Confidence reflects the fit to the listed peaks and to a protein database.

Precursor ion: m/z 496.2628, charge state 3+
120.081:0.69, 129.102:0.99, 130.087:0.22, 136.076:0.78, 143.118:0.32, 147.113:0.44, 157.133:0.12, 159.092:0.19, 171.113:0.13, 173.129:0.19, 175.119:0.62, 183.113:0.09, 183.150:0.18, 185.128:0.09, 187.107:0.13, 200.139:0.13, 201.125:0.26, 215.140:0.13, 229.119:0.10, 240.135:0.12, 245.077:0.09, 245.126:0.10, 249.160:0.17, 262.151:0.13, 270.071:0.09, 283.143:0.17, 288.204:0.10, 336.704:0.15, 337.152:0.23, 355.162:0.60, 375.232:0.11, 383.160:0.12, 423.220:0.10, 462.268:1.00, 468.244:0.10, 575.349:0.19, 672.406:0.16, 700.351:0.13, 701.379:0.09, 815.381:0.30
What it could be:
1) AKELEEDPISLSR	99%
Modified residues: none
Chemical formula: C63H107N17O24
Monoisotopic mass: 1485.7675 Da
Precursor error: -0.6 ppm
Intensity explained: 31%
Bond coverage: 8 of 12
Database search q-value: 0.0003
Measured neutral mass: 1485.767 Da
Annotation: 175.119 (y1); 183.113 (b2-17); 200.139 (b2); 245.126 (y2-17); 262.151 (y2); 336.704 (y6^2); 375.232 (y3); 462.268 (y4); 575.349 (y5); 672.406 (y6); 700.351 (b6); 815.381 (b7)

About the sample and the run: Sample species: Arabidopsis thaliana. For digestion, trypsin was used. Instrument: Orbitrap Exploris 480, HCD.